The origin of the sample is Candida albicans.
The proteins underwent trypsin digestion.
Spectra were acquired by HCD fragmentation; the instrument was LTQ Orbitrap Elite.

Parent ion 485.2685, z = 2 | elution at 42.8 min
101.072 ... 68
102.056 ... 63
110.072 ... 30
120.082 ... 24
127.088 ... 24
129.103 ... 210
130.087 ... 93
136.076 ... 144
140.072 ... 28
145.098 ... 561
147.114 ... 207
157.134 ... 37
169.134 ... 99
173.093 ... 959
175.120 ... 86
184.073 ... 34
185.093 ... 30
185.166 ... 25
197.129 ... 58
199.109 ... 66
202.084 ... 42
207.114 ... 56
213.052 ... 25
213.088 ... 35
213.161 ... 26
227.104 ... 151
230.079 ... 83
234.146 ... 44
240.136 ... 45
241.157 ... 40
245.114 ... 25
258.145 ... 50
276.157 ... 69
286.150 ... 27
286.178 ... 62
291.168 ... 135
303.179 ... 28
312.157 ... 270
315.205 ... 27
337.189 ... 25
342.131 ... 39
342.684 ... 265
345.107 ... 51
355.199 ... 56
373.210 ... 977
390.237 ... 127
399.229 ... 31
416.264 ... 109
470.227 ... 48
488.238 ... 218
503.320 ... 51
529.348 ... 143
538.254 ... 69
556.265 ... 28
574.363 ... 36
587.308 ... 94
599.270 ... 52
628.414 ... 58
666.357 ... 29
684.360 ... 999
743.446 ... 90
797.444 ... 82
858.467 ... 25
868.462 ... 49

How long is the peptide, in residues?
Peptide length = 9 residues.

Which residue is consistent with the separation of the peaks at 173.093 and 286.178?
They sit 113.085 apart, and that matches leucine or isoleucine (L/I) (residue mass 113.084).

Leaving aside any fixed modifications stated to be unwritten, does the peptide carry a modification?
Negative.

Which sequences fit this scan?
TAIPVDPEK, probability 99%

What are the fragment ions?
684.360 -> y6; 373.210 -> y3; 173.093 -> b2; 145.098 -> a2; 312.157 -> internal-PVD; 342.684 -> y6++; 488.238 -> y4; 129.103 -> y1-H2O; 147.114 -> y1; 227.104 -> internal-PE; 169.134 -> internal-PV-CO; 587.308 -> y5; 130.087 -> y1-NH3; 797.444 -> y7; 276.157 -> y2; 538.254 -> internal-PVDPE; 199.109 -> internal-PE-CO; 102.056 -> immonium E; 286.178 -> b3; 197.129 -> internal-PV; 355.199 -> y3-H2O; 258.145 -> y2-H2O; 470.227 -> y4-H2O; 342.131 -> internal-DPE; 213.088 -> internal-DP; 399.229 -> y7++; 185.093 -> internal-DP-CO

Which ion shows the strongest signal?
The peak at m/z 684.360 is y6: the last 6 residues (PVDPEK), charge 1+.

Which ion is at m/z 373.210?
m/z 373.210 is labelled y3, which refers to the last 3 residues (PEK), charge 1+.

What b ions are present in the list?
b2 and b3.

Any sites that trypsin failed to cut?
None present.